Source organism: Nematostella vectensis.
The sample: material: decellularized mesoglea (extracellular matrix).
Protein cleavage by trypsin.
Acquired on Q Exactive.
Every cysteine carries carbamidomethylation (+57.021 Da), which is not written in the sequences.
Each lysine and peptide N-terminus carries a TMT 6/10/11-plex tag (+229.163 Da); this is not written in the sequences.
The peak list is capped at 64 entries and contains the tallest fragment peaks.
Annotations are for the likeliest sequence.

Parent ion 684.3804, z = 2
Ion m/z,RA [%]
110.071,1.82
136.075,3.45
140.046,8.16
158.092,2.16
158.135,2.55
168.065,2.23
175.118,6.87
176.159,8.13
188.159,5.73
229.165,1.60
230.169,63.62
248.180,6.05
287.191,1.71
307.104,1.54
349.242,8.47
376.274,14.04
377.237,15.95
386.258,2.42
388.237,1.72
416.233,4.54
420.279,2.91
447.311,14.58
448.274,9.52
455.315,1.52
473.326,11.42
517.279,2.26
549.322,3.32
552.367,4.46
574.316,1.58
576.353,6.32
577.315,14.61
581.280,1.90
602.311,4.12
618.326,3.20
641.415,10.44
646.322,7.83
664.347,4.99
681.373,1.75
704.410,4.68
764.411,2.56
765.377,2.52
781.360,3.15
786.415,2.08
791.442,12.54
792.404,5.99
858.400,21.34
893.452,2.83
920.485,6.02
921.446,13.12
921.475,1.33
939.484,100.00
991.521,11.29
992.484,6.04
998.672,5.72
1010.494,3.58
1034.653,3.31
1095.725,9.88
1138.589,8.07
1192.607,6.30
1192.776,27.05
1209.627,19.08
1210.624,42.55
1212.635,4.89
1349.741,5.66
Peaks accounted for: whole tag (230.169), a1 (349.242), y1 (376.274), b1 (377.237), a2 (420.279), y2 (447.311), b2 (448.274), a3 (549.322), y3 (576.353), b3 (577.315), b4 (664.347), y4 (704.410), a5 (764.411), y5 (791.442), b5 (792.404), a6 (893.452), y6 (920.485), b6 (921.446), y7 (991.521), b7 (992.484)
Suggested sequence: FAESQEAK
Certainty: 99%
Modified residues: only the fixed ones | Source protein: Biogenesis of lysosome-related organelles complex 1 subunit 6 (NEMVEDRAFT_v1g239805, A7RPL4) | Protein positions: 83-90 | Taxon: Nematostella vectensis | Measured neutral mass: 1366.746 Da | Stretches of unproven order: none